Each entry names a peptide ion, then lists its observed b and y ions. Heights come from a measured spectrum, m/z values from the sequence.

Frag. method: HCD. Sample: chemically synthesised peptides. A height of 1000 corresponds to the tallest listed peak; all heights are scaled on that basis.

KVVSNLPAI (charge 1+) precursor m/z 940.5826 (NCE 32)
203.139 <18>[y2] 228.171 <31>[b2]
300.192 <423>[y3] 327.239 <89>[b3]
413.276 <89>[y4] 528.314 <103>[b5]
641.398 <1000>[b6] 738.451 <57>[b7]
809.488 <98>[b8]

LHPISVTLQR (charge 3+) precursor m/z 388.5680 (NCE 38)
175.119 <393>[y1] 208.634 <15>[y3^2]
251.150 <1000>[b2] 259.158 <3>[y4^2]
274.663 <10>[b5^2] 303.178 <459>[y2]
348.203 <72>[b3] 416.262 <502>[y3]
461.287 <56>[b4] 517.309 <604>[y4]
548.319 <68>[b5] 616.378 <39>[y5]
647.388 <8>[b6] 703.410 <33>[y6]
816.494 <8>[y7]

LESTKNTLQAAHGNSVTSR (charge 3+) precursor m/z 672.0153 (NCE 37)
175.119 <129>[y1] 243.134 <320>[b2]
363.199 <95>[y3] 429.215 <393>[y8^2]
431.214 <69>[b4] 464.733 <78>[y9^2]
549.299 <215>[y5] 663.342 <133>[y6]
671.347 <533>[y13^2] 720.363 <1000>[y7]
728.369 <119>[y14^2] 774.399 <93>[b7]
792.416 <125>[y15^2] 857.422 <606>[y8]
886.456 <100>[y17^2] 928.460 <307>[y9]
999.497 <393>[y10] 1127.555 <269>[y11]

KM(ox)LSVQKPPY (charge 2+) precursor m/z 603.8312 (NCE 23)
276.138 <65>[b2] 279.134 <164>[y2]
376.187 <1000>[y3] 389.222 <46>[b3]
464.768 <127>[b8^2] 466.266 <12>[y8^2]
504.282 <90>[y4] 513.294 <49>[b9^2]
539.784 <48>[y9^2] 575.322 <80>[b5]
632.340 <40>[y5] 703.381 <102>[b6]
731.409 <29>[y6] 818.441 <69>[y7]
831.476 <446>[b7] 928.528 <55>[b8]
931.525 <109>[y8] 1078.560 <99>[y9]

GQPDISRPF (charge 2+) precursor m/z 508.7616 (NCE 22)
166.086 <15>[y1] 186.087 <217>[b2]
263.139 <27>[y2] 283.140 <3>[b3]
377.696 <2>[b7^2] 416.222 <1000>[y7^2]
419.240 <8>[y3] 480.251 <2>[y8^2]
506.272 <46>[y4] 511.251 <10>[b5]
619.356 <31>[y5] 734.383 <26>[y6]
754.384 <24>[b7] 831.436 <528>[y7]